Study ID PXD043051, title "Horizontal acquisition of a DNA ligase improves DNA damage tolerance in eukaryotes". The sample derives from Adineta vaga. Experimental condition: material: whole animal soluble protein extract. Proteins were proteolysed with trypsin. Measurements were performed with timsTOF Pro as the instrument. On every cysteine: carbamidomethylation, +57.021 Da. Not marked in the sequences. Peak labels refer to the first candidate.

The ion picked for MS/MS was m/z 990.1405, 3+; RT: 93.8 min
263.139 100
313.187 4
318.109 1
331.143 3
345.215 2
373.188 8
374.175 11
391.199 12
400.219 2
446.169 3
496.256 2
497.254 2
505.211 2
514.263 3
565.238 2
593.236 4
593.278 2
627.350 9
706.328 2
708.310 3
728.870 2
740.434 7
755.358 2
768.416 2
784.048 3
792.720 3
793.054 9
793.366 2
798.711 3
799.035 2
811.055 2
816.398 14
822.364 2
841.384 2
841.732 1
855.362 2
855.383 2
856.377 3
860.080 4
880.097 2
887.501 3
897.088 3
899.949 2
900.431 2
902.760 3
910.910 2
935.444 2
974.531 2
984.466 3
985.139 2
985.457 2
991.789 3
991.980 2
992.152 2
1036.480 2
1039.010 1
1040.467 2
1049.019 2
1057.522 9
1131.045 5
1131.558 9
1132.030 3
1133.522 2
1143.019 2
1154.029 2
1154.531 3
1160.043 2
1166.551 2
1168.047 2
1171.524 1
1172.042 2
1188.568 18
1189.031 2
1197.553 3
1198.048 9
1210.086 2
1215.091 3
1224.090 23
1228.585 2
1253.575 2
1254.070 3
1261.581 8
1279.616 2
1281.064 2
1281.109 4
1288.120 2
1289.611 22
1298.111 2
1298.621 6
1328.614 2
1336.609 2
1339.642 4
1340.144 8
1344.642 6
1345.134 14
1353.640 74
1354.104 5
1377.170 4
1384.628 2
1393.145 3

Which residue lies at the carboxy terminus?
It is phenylalanine (F).

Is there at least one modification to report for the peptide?
No modifications to list.

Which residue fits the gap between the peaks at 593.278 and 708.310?
Observed difference: 115.032. Matching residue: aspartate (D). Residue mass: 115.027.

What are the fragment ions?
263.139	y2 +PF
391.199	y3 +Q
593.278	y5 +AM
708.310	y6 +D
855.362	y7 +F
1298.621	y11
1171.524	y20++
1328.614	y23++ +SNL
313.187	b3 +AIQ
400.219	b4 +S
514.263	b5 +N
627.350	b6 +L
740.434	b7 +L
887.501	b8 +F
974.531	b9 +S
899.949	b16++
1057.522	b19++ +SDI
1131.045	b20++ +F
1188.568	b21++ +D
1224.090	b22++ +A
1289.611	b23++ +M
1353.640	b24++ +Q
373.188	y3-H2O
374.175	y3-NH3
505.211	y4-NH3
496.256	b5-H2O
991.980	b18-H2O++
1049.019	b19-NH3++
1215.091	b22-H2O++
1281.109	b23-NH3++
1344.642	b24-H2O++
1345.134	b24-NH3++
1393.145	b25-H2O++
984.466	precursor-NH3+++
318.109	internal-DAM
331.143	internal-AMQ
446.169	internal-DAMQ

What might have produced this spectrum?
AIQSNLLFSHLDDSEKSDIFDAMQPF
Match confidence: 0.99
Next best: -